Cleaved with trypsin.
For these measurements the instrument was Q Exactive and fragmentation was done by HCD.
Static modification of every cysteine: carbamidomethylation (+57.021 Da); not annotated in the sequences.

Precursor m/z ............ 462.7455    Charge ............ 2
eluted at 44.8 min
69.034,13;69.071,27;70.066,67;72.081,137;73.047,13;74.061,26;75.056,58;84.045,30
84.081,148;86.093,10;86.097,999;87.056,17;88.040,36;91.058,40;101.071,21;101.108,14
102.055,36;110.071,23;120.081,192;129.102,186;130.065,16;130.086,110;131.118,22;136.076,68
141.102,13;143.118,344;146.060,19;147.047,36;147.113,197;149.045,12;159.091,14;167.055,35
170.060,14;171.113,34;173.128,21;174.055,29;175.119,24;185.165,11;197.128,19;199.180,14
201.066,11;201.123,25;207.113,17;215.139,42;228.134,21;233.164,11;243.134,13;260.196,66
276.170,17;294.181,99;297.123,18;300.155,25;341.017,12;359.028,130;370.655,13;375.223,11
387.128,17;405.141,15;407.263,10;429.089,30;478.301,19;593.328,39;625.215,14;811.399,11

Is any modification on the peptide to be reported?
Yes, namely dioxidation on W2.

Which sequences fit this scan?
{"LW[+31.9898]DAIFK": "probable"}

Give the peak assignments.
84.08 (Imm-K-NH3); 86.10 (Imm-L/I); 88.04 (Imm-D); 101.11 (Imm-K); 120.08 (Imm-F); 129.10 (y1-H2O); 130.09 (y1-NH3); 147.11 (y1); 159.09 (Imm-W); 276.17 (y2-H2O); 294.18 (y2); 300.16 (DAI internal); 405.14 (W[+31.9898]DA internal); 407.26 (y3); 478.30 (y4); 593.33 (y5); 811.40 (y6)